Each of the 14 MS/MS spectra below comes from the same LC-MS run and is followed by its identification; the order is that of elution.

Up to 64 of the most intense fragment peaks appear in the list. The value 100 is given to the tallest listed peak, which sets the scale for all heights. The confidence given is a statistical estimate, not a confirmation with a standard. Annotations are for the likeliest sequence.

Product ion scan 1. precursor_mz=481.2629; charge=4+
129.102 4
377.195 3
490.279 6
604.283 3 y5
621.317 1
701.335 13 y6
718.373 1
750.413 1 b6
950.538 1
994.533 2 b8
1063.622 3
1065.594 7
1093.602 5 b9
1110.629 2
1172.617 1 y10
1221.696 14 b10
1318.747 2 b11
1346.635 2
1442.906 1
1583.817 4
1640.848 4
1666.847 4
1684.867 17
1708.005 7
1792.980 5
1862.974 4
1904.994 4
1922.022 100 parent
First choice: RPGPWRPFVKPGGWRE
Est. probability: 90%
Other candidates: none found
Molecular formula: C91H132N28O19 | Mass error: +0.1 ppm | Matched intensity: 63% | Bonds covered: 5 of 15 | Residues the ladder does not order: R1-R6, P7-F8, G12-E16
Apparently also in the isolation window: LPKPAKPMSQM(+15.99)RMATPMLMRA, charge 5, m/z 481.25; its peaks: y3 (377.195), y4 (490.279), y5 (621.317), y6 (718.373), b14 (1583.817), b15 (1684.867)

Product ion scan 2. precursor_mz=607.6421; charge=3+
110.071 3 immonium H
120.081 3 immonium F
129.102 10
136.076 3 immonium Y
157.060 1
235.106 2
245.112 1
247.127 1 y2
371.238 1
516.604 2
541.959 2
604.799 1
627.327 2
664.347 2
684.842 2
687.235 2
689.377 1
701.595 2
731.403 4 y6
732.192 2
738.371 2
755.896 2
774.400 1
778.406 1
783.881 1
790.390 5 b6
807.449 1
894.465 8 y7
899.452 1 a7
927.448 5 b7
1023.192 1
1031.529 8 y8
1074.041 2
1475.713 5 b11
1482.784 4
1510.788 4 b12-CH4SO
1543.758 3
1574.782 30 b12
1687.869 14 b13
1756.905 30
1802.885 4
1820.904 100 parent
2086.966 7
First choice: RM(+15.99)PLFEHYTRQVID
Est. probability: 90%
Other candidates: none found
Molecular formula: C81H125N23O23S | Mass error: +0.3 ppm | Matched intensity: 67% | Bonds covered: 6 of 13 | Residues the ladder does not order: R1-E6, T9-Q11

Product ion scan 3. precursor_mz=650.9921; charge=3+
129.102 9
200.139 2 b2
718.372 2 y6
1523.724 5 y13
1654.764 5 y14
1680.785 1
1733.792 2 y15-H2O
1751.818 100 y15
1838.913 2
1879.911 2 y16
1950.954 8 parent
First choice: AKPMSQMRMATPMLMRA
Est. probability: 90%
Other candidates: none found
Molecular formula: C80H143N25O21S5 | Mass error: +2.6 ppm | Matched intensity: 91% | Bonds covered: 5 of 16 | Residues the ladder does not order: S5-T11, P12-A17

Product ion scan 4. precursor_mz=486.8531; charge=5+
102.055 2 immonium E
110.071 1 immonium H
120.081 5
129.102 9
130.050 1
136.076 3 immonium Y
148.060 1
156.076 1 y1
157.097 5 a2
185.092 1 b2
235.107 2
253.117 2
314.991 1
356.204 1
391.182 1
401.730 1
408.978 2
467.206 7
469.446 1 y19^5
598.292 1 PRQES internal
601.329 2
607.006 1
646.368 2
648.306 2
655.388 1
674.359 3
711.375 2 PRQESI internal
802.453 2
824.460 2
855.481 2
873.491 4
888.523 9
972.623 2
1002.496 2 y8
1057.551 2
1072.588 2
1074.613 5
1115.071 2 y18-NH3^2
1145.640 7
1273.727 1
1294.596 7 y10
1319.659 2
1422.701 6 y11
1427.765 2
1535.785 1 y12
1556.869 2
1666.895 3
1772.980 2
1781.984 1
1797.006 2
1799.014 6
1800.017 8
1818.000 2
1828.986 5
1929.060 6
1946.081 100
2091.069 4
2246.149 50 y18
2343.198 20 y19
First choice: SPPRQESIIKYELLYREGDH
Est. probability: 90%
Other candidates: none found
Molecular formula: C108H168N30O34 | Mass error: -2.0 ppm | Matched intensity: 32% | Bonds covered: 7 of 19 | Residues the ladder does not order: P3-I8, Y11-E12, L13-D19
Apparently also in the isolation window: FGERALKAWSVARLSQK, charge 4, m/z 487.53; its peaks: b6 (674.359), b7 (802.453), b8 (873.491), y8 (888.523), y10 (1145.640), y11 (1273.727), y16 (1800.017)

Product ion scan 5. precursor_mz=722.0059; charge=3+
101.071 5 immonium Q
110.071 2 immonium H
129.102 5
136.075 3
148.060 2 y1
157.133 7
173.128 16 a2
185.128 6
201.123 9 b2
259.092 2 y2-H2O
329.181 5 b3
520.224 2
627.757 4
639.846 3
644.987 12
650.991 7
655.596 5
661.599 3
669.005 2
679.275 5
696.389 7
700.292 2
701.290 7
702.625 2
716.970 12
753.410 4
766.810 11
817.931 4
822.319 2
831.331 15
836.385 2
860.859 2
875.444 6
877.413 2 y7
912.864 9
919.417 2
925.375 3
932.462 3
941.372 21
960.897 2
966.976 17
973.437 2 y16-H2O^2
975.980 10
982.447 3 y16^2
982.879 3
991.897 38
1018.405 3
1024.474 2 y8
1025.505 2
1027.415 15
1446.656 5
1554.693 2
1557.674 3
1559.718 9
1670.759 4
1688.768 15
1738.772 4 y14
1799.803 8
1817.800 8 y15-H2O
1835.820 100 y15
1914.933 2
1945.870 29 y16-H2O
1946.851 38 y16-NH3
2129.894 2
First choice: TVQPGQNFHMFTKEELEE
Est. probability: 90%
Other candidates: none found
Molecular formula: C95H142N24O32S | Mass error: +0.7 ppm | Matched intensity: 41% | Bonds covered: 6 of 17 | Residues the ladder does not order: T1-V2, G5-M10, T12-E17

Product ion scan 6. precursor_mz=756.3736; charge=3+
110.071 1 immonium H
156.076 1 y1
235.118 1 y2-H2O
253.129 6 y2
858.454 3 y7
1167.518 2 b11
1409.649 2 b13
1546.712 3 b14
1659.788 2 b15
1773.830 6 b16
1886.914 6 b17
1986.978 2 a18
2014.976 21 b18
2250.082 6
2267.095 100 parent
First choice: (-17.03)-QPGREEGTSLELEHLNLQPH
Est. probability: 90%
Other candidates: none found
Molecular formula: C97H151N29O34 | Mass error: +0.5 ppm | Matched intensity: 96% | Bonds covered: 8 of 19 | Residues the ladder does not order: Q1-E11, L12-E13

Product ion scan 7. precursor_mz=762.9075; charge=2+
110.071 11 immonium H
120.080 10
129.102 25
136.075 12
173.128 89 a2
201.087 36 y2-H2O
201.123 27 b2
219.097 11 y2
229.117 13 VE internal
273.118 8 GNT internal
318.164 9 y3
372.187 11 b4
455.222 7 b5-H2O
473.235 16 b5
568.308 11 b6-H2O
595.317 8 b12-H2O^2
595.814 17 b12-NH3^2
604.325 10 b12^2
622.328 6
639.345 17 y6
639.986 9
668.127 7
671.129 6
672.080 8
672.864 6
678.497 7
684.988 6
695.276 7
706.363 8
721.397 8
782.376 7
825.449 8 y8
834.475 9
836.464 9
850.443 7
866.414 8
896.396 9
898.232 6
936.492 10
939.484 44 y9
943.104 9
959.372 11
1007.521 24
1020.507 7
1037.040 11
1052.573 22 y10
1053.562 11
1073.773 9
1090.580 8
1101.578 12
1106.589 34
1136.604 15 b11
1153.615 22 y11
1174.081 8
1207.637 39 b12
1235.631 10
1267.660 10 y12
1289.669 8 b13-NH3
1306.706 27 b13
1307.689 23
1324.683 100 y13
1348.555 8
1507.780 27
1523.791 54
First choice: SIGNTLNSVHLAVEA
Est. probability: 99%
Other candidates: none found
Molecular formula: C65H109N19O23 | Mass error: +4.0 ppm | Matched intensity: 57% | Bonds covered: 10 of 14 | Residues the ladder does not order: S1-I2, S8-V9, H10-L11, E14-A15

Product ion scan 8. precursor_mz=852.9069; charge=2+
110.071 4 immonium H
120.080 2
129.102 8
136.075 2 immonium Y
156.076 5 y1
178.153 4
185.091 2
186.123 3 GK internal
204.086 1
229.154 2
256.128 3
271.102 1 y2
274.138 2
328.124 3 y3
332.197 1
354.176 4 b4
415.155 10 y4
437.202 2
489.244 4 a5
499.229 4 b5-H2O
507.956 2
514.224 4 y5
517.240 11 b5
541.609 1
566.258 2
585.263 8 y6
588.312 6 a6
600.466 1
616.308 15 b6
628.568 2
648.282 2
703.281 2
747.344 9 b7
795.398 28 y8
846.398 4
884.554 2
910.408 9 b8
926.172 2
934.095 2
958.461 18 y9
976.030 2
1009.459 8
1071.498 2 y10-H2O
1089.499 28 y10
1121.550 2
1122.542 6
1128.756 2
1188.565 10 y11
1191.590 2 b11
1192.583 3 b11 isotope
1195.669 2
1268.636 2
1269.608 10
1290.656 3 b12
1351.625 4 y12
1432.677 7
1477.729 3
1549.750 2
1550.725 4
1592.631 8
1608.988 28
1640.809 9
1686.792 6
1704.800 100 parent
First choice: (-17.03)-QGGKYVMYPIAVSGDH
Est. probability: 99%
Other candidates: none found
Molecular formula: C77H113N19O23S | Mass error: +0.9 ppm | Matched intensity: 66% | Bonds covered: 11 of 15 | Residues the ladder does not order: Q1-K4, P9-I10

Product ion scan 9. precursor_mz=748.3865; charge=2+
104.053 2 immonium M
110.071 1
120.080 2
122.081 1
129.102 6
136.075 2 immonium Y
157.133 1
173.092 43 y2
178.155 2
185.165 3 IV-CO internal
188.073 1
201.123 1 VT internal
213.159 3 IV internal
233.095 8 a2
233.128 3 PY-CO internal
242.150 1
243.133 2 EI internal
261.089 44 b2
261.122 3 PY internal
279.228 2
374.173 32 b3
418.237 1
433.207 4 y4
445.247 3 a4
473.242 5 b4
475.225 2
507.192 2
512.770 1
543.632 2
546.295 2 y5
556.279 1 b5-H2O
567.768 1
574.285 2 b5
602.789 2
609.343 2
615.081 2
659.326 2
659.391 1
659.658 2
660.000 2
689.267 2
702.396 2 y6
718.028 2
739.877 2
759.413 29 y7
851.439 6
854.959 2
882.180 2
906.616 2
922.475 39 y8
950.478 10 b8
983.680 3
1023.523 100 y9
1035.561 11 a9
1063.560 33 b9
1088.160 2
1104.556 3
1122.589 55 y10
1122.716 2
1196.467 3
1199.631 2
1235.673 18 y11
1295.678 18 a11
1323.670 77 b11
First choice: MEIVTYGRIPYPG
Est. probability: 99%
Other candidates: none found
Molecular formula: C69H106N16O19S | Mass error: +2.9 ppm | Matched intensity: 88% | Bonds covered: 9 of 12 | Residues the ladder does not order: M1-E2, P10-Y11, P12-G13

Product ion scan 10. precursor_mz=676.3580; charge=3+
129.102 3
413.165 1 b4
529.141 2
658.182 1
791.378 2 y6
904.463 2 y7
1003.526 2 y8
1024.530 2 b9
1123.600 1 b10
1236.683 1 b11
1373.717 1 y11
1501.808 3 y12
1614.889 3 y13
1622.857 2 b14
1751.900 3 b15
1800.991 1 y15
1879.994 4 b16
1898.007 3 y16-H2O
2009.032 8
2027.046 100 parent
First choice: (-17.03)-QDSVLKQLEVLKEEEKE
Est. probability: 99%
Other candidates: none found
Molecular formula: C88H147N21O33 | Mass error: +2.5 ppm | Matched intensity: 90% | Bonds covered: 10 of 16 | Residues the ladder does not order: Q1-D2, S3-V4, Q7-E9, K12-E14

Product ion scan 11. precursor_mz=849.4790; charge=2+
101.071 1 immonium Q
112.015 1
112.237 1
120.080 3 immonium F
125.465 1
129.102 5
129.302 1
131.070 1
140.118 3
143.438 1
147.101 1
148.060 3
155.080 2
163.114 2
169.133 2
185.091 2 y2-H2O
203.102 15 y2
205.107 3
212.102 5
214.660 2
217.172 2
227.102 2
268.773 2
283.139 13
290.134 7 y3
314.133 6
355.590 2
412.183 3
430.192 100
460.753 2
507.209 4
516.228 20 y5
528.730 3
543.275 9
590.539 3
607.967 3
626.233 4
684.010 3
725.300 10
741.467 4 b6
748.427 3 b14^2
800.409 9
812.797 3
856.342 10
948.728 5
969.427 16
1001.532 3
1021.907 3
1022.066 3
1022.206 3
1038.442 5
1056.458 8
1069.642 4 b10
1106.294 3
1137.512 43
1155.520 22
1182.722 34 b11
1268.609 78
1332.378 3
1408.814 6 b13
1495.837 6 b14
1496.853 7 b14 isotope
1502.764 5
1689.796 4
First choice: (-17.03)-QKKLFISAGLLPESPS
Est. probability: 90%
Other candidates: none found
Molecular formula: C79H128N18O23 | Mass error: +2.0 ppm | Matched intensity: 21% | Bonds covered: 5 of 15 | Residues the ladder does not order: Q1-I6, S7-L10, P12-E13, P15-S16
Apparently also in the isolation window: ADGNHMVMLSVIPGGAE, charge 2, m/z 849.40; its peaks: y1 (148.060), y5 (430.192), y6 (543.275), b6 (626.233), b7 (725.300), b8 (856.342), b9 (969.427), b10 (1056.458), b11 (1155.520), b12 (1268.609)

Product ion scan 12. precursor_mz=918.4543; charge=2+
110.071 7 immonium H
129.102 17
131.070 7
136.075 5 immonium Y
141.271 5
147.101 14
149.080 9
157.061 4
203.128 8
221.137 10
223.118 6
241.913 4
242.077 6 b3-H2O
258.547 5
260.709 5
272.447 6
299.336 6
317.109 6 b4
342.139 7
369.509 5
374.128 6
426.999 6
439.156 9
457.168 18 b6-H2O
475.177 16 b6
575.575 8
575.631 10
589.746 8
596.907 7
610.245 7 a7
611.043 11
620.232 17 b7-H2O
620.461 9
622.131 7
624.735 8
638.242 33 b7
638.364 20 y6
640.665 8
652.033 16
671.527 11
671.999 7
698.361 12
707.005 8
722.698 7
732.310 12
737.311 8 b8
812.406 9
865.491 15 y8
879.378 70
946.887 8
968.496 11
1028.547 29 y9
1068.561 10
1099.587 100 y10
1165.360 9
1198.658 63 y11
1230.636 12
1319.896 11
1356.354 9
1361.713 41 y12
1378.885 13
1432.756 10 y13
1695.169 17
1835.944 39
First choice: DSGGSAYVAYNIHVNGVL
Est. probability: 90%
Other candidates: none found
Molecular formula: C81H122N22O27 | Mass error: +4.9 ppm | Matched intensity: 44% | Bonds covered: 8 of 17 | Residues the ladder does not order: D1-G4, N11-I12, H13-L18

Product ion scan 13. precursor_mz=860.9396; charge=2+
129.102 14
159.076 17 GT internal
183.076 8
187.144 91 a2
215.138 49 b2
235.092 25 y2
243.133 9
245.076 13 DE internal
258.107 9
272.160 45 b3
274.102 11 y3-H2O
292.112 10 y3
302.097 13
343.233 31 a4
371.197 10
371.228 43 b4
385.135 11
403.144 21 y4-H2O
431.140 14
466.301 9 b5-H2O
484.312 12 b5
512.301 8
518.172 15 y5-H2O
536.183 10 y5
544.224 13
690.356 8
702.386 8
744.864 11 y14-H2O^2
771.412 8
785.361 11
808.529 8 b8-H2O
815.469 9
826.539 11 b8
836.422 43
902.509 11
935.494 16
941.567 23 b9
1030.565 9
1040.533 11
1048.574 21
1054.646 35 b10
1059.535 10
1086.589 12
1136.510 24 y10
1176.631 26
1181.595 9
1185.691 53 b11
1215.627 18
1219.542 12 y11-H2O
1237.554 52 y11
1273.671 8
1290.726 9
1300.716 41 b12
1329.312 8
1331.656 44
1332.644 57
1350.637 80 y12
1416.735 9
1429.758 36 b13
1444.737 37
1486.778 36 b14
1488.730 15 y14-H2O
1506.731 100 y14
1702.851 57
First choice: TIGVITKLDLMDEGTD
Est. probability: 99%
Other candidates: none found
Molecular formula: C73H125N17O28S | Mass error: +2.7 ppm | Matched intensity: 62% | Bonds covered: 12 of 15 | Residues the ladder does not order: T1-I2, K7-L8, T15-D16
Apparently also in the isolation window: DADELQLVRYQIEAG, charge 2, m/z 860.43; its peaks: b3 (302.097), b4 (431.140), b5 (544.224), b7 (785.361), y7 (836.422), y8 (935.494), b9 (1040.533), y9 (1048.574), y10 (1176.631), b11 (1331.656), b12 (1444.737)

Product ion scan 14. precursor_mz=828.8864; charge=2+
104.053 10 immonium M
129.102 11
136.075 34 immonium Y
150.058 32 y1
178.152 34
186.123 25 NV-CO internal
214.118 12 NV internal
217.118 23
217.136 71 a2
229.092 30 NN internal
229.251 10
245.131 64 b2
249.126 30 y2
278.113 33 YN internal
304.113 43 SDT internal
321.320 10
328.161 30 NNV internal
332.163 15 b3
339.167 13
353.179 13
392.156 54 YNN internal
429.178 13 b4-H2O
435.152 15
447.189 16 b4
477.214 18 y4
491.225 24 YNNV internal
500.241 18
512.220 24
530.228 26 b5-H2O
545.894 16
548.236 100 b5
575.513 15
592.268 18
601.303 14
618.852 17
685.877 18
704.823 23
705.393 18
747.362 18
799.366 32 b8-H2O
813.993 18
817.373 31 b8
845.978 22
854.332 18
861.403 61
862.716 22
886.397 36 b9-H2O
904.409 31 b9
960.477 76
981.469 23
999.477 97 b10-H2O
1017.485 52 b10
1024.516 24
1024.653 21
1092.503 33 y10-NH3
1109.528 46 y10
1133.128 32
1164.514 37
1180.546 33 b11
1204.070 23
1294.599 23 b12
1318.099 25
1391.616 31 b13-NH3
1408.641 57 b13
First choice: MLSDTPTASIYNNVM
Est. probability: 99%
Other candidates: none found
Molecular formula: C70H113N17O25S2 | Mass error: +2.9 ppm | Matched intensity: 62% | Bonds covered: 11 of 14 | Residues the ladder does not order: M1-L2, P6-A8

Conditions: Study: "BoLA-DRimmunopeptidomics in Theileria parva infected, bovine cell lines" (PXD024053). Origin (species): Bos taurus. Digestion protocol: none (no protease).